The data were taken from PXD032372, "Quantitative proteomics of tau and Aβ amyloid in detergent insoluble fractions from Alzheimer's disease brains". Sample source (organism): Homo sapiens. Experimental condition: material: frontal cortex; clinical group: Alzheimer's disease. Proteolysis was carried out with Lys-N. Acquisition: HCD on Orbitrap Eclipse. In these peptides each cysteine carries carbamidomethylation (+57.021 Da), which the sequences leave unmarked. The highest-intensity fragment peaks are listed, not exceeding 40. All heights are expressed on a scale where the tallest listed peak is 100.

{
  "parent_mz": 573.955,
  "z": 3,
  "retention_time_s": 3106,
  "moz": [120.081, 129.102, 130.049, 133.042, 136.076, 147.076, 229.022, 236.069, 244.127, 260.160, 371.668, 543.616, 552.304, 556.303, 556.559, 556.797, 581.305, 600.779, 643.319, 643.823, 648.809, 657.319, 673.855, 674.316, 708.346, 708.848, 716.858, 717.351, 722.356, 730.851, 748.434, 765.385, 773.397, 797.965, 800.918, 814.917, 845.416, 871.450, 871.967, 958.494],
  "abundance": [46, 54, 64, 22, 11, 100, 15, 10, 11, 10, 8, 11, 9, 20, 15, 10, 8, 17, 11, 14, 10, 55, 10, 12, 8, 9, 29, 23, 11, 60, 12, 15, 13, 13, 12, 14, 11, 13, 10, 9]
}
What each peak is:
y1 +Q 147.076
y2 +I 260.160
b2 +KD 244.127
b6 657.319
b10++ 600.779
b12++ +LF 730.851
y1-NH3 130.049
b11-NH3++ 648.809
immonium F 120.081
Possible peptides:
1. KDSPTQEREELFIQ (prob. 90%)
Modifications: none
Chemical formula: C74H118N20O27
Calculated monoisotopic mass: 1718.8475 Da
Cleavages seen: 5 of 13
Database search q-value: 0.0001
From protein: Serine/threonine-protein phosphatase 2A 56 kDa regulatory subunit delta isoform (PPP2R5D, Q14738)
Observed mass: 1718.843 Da